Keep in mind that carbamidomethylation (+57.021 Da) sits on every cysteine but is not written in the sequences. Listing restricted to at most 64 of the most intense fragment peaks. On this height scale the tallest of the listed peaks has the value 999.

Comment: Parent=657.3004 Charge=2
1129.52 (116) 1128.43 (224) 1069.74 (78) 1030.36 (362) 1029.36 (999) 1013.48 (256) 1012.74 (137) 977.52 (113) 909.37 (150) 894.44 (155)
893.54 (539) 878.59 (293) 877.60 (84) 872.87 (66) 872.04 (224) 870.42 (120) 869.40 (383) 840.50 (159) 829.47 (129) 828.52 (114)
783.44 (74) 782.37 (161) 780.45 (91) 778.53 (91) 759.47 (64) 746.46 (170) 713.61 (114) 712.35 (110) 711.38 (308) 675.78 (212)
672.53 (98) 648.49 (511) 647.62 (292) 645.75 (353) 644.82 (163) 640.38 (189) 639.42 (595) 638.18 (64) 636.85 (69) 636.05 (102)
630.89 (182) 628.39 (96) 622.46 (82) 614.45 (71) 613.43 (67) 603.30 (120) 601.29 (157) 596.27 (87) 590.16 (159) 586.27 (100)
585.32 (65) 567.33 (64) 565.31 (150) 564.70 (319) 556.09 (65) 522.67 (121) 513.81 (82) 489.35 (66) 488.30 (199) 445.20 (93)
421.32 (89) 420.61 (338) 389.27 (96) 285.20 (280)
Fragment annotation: 567.33: y4, 711.38: y6 +GS, 782.37: y7 +A, 869.40: y8 +S, 1029.36: y9 +C, 1128.43: y10 +V, 564.70: y10^2+, 285.20: b3 +NAV, 445.20: b4 +C, 603.30: b6 +SA, 585.32: b6-18, 586.27: b6-17, 648.49: precursor-18^2+, 712.35: y6 iso1, 783.44: y7 iso1, 870.42: y8 iso1, 1030.36: y9 iso1, 1129.52: y10 iso1
Leading candidate: NAVCSAGSFSWK
Conf.: near certain, 99%
Also possible: none found
Share of listed intensity explained: 38% | Cleavages seen: 6 of 11 | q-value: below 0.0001 | Measured neutral mass: 1312.586 Da | Order not shown by the fragments: N1-A2, G7-S8, F9-K12

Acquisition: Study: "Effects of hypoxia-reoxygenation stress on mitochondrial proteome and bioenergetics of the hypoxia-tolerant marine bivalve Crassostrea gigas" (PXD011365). Source species: Magallana gigas. Digestion protease: trypsin. Fragment masses are of low resolution, good to about 0.5 m/z.